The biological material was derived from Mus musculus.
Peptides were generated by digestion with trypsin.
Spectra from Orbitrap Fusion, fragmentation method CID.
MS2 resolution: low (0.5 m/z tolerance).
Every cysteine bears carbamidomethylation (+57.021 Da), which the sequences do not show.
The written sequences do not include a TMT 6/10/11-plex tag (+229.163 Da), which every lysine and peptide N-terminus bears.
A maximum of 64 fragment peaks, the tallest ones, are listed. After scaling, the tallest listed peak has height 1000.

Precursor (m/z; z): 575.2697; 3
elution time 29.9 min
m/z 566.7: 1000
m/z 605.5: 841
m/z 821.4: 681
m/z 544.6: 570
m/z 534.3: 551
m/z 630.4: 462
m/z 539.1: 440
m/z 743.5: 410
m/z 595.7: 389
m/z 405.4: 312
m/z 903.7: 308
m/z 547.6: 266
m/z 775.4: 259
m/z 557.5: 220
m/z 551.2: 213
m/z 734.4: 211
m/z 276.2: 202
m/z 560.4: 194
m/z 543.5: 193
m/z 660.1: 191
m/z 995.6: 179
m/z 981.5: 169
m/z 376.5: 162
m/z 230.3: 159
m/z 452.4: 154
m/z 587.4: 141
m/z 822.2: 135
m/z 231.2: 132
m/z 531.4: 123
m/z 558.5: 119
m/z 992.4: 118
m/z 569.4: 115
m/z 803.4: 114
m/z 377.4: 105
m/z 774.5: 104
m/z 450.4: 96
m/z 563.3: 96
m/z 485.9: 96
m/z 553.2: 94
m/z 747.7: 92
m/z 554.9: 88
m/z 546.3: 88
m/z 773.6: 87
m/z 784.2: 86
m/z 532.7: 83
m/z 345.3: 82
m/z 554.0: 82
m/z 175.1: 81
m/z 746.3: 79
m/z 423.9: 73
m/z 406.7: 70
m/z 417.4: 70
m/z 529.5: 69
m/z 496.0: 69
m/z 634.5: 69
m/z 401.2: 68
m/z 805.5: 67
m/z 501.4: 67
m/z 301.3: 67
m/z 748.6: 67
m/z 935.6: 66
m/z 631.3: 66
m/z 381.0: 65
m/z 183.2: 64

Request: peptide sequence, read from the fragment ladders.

The 3+ precursor ion, m/z 575.2697, has neutral mass 1722.787 Da.

y ions, from the C-terminus, starting at water plus a proton (19.018):
y1 175.1: +156.1 = R
y2 276.2: +101.1 = T
y3 405.4: +129.2 = E
y4 534.3: +128.9 = E
y5 605.5: +71.2 = A
y6 734.4: +128.9 = E
y7 821.4: +87.0 = S
y8 981.5: +160.1 = C(+57.02)
Whole peptide (MH+) minus the last y ion: 742.3 = a gap that may be K(+229.16) + R, after taking off the terminal +229.16 (this step gives no order)

Series: b; read from: N-terminus; start: a proton (1.007):
b1 301.3: +300.3 = A with the terminal +229.16
b3 501.4: +200.1 = a gap that may be A + E, or L/I + S, or T + V (this step gives no order)
b4 630.4: +129.0 = E
b5 743.5: +113.1 = L/I

Partial sequence: A[200.1 Da]ELCSEAEETR. Read L as L or I.

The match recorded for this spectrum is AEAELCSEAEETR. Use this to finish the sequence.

200.1 = EA (calculated 200.080)
The whole peptide comes to 1722.793 Da, against 1722.787 measured.

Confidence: 0.99
What each peak is: 605.5 y5+; 821.4 y7+; 534.3 y4+; 630.4 b4+; 743.5 b5+; 595.7 b9++; 405.4 y3+; 775.4 b12++; 734.4 y6+; 276.2 y2+; 560.4 b8++; 981.5 y8+; 452.4 b6++; 569.4 p-H2O+++; 803.4 y7-H2O+; 175.1 y1+; 496.0 b7++; 501.4 b3+; 301.3 b1+; 631.3 b4+ isotope